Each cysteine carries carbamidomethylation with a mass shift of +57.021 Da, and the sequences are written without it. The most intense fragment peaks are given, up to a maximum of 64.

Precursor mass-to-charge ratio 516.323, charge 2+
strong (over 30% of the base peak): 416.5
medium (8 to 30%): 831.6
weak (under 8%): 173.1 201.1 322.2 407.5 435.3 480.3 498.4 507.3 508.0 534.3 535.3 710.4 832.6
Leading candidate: SLPTVVLFR (confidence 99%)
Modified residues: none; Formula: C49H82N12O12; Matched intensity: 97%
Assignments: 173.1 = a2 | 201.1 = b2 | 322.2 = y2 | 416.5 = y7++ | 435.3 = y3 | 480.3 = b5-H2O | 498.4 = b5 | 507.3 = prec-H2O++ | 534.3 = y4 | 535.3 = y4 isotope | 710.4 = b7 | 831.6 = y7 | 832.6 = y7 isotope

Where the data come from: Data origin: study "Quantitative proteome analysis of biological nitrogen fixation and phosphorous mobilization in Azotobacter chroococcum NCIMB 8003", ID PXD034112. The sample: organism: Azotobacter chroococcum; strain: NCIMB 8003; material: cells. Digest: trypsin. Tandem mass spectra were obtained on Orbitrap Fusion by means of CID fragmentation. Expect fragment mass errors of up to 0.5 m/z.